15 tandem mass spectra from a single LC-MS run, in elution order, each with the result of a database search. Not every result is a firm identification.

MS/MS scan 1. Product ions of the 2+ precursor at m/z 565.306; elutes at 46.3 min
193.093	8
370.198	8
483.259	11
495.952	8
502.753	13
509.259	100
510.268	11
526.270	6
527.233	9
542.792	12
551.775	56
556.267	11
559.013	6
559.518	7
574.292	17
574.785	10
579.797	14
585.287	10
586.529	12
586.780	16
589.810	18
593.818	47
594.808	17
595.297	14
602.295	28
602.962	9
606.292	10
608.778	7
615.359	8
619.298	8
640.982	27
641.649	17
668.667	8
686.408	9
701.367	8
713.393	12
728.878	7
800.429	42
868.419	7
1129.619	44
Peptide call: no confident match

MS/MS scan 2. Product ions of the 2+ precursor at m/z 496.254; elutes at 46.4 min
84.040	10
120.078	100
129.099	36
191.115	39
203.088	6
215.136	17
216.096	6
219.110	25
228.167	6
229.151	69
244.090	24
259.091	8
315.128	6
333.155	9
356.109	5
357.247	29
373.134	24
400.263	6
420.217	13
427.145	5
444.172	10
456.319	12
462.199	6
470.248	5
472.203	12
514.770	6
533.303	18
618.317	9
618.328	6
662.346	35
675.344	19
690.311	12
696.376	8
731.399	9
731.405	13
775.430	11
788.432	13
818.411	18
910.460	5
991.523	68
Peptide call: no confident match

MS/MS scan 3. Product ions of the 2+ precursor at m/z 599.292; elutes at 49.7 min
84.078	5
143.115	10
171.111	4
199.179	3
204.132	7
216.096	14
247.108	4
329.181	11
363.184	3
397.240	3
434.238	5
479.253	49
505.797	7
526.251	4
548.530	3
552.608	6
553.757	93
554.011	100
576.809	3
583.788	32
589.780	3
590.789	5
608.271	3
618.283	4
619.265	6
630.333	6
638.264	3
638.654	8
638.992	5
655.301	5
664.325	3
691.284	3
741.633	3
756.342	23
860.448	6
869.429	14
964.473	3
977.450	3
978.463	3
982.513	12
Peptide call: not identified
A peptide near this m/z would explain some peaks: TNIITEYTDK/2 at m/z 599.30, with b2 216.096, b3 329.181, y4 526.251, y6 756.342, y7 869.429, y8 982.513

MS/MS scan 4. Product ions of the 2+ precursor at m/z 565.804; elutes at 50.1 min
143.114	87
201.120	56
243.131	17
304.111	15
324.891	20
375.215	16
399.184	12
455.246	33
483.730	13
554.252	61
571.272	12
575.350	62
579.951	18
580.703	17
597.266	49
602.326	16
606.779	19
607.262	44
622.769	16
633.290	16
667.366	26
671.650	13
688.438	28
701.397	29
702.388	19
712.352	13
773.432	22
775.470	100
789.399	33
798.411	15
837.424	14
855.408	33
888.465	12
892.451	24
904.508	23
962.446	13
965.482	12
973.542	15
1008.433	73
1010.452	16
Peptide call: no peptide assigned

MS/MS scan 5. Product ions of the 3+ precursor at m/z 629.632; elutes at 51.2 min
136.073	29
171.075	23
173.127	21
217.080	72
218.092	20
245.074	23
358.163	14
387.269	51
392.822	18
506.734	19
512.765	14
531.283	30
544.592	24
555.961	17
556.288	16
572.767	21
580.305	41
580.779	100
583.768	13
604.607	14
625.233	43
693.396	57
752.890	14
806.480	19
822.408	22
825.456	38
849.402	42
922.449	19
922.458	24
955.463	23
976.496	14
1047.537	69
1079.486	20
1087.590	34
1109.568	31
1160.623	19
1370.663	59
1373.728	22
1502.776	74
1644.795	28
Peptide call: unassigned

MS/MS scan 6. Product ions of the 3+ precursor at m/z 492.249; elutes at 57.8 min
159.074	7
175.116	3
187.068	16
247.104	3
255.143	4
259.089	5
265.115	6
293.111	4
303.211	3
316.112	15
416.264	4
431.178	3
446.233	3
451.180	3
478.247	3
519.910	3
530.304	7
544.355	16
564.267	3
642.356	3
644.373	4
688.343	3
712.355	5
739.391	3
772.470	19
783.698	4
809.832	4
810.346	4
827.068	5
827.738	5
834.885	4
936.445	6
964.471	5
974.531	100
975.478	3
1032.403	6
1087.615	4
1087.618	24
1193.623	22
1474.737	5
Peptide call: no reliable match

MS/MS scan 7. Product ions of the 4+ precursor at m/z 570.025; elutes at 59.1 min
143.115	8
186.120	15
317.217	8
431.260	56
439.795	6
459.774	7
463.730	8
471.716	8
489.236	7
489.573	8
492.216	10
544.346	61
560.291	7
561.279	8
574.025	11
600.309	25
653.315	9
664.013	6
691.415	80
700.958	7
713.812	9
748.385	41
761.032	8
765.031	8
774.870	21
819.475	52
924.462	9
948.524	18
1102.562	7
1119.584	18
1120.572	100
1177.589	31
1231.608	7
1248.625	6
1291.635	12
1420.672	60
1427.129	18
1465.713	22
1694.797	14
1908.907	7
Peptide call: no reliable match

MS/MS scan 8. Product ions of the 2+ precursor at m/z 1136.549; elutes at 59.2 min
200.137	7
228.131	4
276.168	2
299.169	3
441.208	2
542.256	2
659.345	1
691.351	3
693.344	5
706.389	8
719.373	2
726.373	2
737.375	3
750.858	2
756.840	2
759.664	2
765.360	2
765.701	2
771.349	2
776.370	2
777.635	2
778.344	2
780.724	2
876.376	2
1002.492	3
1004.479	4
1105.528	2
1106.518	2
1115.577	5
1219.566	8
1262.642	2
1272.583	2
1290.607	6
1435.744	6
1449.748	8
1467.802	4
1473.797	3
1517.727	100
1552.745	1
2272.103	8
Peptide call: no peptide assigned

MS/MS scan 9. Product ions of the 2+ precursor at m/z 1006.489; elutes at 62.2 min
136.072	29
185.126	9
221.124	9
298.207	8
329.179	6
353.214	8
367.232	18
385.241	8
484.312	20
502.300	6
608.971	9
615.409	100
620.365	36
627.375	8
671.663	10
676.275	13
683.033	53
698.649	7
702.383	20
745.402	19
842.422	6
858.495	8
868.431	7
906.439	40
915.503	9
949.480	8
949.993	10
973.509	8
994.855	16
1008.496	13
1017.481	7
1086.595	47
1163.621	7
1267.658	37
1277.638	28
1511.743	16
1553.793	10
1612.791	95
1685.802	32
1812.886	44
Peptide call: none found

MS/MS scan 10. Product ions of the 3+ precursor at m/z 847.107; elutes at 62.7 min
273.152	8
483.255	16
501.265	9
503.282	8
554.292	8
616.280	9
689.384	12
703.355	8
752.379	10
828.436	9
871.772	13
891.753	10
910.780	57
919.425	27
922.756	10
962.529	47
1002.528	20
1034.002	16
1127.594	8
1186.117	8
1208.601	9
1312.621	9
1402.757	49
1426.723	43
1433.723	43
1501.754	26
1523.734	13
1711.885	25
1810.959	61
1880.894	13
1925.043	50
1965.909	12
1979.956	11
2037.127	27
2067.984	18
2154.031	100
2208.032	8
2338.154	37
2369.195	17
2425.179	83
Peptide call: not identified

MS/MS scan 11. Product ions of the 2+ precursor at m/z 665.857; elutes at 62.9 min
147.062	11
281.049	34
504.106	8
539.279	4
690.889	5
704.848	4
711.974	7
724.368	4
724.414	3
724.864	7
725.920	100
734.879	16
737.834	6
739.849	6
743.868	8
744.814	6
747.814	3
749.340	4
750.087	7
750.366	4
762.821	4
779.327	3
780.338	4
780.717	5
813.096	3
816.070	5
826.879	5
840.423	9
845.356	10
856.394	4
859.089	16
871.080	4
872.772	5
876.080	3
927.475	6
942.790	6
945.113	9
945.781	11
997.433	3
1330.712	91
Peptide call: unassigned

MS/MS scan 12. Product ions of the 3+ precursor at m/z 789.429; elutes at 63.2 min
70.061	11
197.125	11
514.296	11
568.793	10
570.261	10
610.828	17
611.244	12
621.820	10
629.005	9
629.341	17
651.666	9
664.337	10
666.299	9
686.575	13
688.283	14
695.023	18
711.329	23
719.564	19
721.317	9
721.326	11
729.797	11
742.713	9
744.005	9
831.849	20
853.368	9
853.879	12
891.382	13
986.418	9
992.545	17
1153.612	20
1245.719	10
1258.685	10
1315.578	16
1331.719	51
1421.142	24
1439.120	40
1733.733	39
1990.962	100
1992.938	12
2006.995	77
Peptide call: KLPEIDPEKPSFVIAGMPNVGK, 40% or something else, 60%
Fragment ions:
y5 514.296

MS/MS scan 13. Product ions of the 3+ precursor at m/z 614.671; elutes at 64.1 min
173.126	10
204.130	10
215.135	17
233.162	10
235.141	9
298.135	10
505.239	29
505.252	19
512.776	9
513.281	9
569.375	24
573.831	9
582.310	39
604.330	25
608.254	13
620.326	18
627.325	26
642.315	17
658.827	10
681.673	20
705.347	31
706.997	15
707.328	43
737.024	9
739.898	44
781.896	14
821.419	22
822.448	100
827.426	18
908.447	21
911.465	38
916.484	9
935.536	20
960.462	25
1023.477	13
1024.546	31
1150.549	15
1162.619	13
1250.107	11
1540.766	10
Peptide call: LNQLANELAGFWPQIK, 45% or something else, 55%
Fragment ions:
b10 1024.546

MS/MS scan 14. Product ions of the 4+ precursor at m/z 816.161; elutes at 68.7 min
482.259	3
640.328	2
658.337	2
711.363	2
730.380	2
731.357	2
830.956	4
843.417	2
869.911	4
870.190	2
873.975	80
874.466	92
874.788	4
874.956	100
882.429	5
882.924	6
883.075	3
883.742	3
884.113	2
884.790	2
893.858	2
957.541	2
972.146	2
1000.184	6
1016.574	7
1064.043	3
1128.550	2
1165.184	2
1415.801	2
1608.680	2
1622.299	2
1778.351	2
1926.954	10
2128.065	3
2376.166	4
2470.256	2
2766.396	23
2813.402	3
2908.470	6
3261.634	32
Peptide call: AYLTYVAVDVDGRPSPVPGLILDDDDSKDR, 35% or something else, 65%
Fragment ions:
b6 711.363
y25+++ 884.113
y27+++ 972.146
y26 2813.402
precursor 3261.634

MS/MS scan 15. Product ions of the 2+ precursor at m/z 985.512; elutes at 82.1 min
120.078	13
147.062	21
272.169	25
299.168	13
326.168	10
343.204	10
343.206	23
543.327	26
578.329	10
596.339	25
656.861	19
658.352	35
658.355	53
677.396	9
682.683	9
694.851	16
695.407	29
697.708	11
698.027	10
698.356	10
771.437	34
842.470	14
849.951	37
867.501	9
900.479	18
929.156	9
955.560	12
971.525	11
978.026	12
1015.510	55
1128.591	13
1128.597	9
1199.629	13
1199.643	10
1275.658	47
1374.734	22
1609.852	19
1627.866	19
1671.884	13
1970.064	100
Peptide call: unassigned

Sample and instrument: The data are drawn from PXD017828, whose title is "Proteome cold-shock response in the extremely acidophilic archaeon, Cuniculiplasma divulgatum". The biological source of the sample is Cuniculiplasma divulgatum. Recorded for this sample: strain: S5 (JCM 30642T); material: cells; medium: modified DSMZ medium 88. enzyme=trypsin.